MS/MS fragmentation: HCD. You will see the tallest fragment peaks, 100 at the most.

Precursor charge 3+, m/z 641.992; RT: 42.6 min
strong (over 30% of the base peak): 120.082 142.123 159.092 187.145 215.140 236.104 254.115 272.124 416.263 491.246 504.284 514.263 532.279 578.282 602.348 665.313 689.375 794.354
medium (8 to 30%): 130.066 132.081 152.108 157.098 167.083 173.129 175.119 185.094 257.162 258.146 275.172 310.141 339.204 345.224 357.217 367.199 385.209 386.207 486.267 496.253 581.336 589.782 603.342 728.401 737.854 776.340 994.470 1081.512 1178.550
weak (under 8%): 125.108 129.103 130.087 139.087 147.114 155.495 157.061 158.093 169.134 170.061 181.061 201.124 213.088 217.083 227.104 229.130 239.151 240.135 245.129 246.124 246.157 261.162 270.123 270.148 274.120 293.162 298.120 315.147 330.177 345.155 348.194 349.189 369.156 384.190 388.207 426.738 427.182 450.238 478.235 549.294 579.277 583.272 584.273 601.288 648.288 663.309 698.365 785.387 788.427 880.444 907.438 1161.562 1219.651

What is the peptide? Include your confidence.
LTPSSLFPSSLESSSEQK, 0.99

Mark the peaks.
665.313 (y6), 794.354 (y7), 187.145 (a2), 254.115 (int(PSS-H2O)), 532.279 (int(PSSLF)), 215.140 (b2), 578.282 (y5), 491.246 (y4), 120.082 (immonium F), 272.124 (int(PSS)), 1178.550 (y11), 728.401 (b7-H2O), 275.172 (y2), 258.146 (y2-NH3), 385.209 (int(PSSL)), 994.470 (y9), 776.340 (y7-H2O), 257.162 (y2-H2O), 1081.512 (y10), 386.207 (y3-H2O), 581.336 (b6-H2O), 589.782 (y11 2+), 129.103 (y1-H2O), 907.438 (y8), 147.114 (y1), 130.087 (y1-NH3), 648.288 (y6-NH3), 663.309 (y12 2+), 348.194 (int(SLF)), 601.288 (int(PSSLES)), 246.124 (y4 2+)

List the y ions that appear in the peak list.
y1, y2, y4, y5, y6, y7, y8, y9, y10, y11 and y12.

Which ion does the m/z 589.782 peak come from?
The peak at m/z 589.782 comes from y11 2+, that is, the last 11 residues (PSSLESSSEQK), charge 2+.